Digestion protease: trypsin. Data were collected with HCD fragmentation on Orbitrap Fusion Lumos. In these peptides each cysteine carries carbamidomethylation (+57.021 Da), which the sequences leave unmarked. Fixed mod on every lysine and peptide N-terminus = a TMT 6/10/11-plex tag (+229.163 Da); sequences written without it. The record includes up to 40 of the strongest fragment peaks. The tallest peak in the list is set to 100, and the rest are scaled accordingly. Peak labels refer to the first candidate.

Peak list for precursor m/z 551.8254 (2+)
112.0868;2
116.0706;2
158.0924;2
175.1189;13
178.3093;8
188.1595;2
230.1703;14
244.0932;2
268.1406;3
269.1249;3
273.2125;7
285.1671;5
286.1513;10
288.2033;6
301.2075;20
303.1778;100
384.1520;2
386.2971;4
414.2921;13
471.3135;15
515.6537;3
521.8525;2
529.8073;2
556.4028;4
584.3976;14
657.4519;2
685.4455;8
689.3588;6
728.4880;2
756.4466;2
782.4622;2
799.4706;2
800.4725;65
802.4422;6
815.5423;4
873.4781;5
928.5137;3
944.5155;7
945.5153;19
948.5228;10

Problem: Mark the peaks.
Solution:
175.1189 → y1 +R
303.1778 → y2 +Q
689.3588 → y6
802.4422 → y7 +I
301.2075 → b1 +A
414.2921 → b2 +I
471.3135 → b3 +G
584.3976 → b4 +L
685.4455 → b5 +T
800.4725 → b6 +D
158.0924 → y1-NH3
285.1671 → y2-H2O
286.1513 → y2-NH3
782.4622 → b6-H2O
273.2125 → a1
386.2971 → a2
556.4028 → a4
657.4519 → a5
244.0932 → internal-DQ
112.0868 → immonium R-NH3
230.1703 → cleaved tag

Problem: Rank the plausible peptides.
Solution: AIGLTDQR, 0.99

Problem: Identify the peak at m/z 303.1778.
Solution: At m/z 303.1778: y2, corresponding to the last 2 residues (QR), charge 1+.

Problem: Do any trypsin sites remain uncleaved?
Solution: The peptide contains none.

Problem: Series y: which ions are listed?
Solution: y1, y2, y6 and y7.